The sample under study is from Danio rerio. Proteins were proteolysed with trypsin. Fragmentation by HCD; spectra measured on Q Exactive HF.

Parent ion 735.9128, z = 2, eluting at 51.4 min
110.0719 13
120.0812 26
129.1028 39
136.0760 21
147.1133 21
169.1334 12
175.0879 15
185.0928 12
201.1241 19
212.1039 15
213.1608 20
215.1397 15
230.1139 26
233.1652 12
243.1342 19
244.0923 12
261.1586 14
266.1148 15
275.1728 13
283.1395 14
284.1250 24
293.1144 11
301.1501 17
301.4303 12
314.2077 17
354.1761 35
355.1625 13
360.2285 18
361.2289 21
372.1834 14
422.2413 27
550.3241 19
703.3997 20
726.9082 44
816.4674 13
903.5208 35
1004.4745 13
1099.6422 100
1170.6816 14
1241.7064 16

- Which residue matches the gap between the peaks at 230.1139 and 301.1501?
  Subtraction gives 71.0362, which matches the residue mass of alanine (A) (71.0371).

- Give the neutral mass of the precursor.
  Neutral mass: 1469.811 Da; formula: (m/z − 1.00728) × 2.

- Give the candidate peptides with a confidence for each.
  QTAAPVSIIQTVDK
Estimated confidence: 99%

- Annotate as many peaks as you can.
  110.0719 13 ?
120.0812 26 ?
129.1028 39 y1-H2O
136.0760 21 ?
147.1133 21 y1
169.1334 12 ?
175.0879 15 ?
185.0928 12 ?
201.1241 19 int(SI)
212.1039 15 b2-H2O
213.1608 20 ?
215.1397 15 ?
230.1139 26 b2
233.1652 12 ?
243.1342 19 ?
244.0923 12 ?
261.1586 14 ?
266.1148 15 ?
275.1728 13 ?
283.1395 14 b3-H2O
284.1250 24 b3-NH3
293.1144 11 ?
301.1501 17 b3
301.4303 12 ?
314.2077 17 int(SII)
354.1761 35 b4-H2O
355.1625 13 b4-NH3
360.2285 18 ?
361.2289 21 ?
372.1834 14 b4
422.2413 27 ?
550.3241 19 y10^2+
703.3997 20 y6
726.9082 44 p-H2O^2+
816.4674 13 y7
903.5208 35 y8
1004.4745 13 ?
1099.6422 100 y10
1170.6816 14 y11
1241.7064 16 y12

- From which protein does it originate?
  Thy-1 cell surface antigen (thy1, A2BFD8), residues 107 to 120.